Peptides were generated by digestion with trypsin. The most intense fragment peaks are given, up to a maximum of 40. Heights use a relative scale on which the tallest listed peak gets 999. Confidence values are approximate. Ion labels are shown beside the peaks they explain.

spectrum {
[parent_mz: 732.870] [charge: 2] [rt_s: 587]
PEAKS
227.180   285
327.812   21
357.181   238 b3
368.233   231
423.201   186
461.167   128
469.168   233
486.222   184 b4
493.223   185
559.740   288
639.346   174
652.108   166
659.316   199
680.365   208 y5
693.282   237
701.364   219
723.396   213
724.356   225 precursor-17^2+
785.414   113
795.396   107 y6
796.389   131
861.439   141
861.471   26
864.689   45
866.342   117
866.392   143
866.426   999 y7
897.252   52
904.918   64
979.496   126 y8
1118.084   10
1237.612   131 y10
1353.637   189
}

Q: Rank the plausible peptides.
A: {"LNEEIADYEQIK": "99%"}

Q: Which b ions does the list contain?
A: b3 and b4.

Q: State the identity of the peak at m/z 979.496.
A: For m/z 979.496, the assignment is y8: the last 8 residues (IADYEQIK), charge 1+.

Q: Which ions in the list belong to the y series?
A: y5, y6, y7, y8 and y10.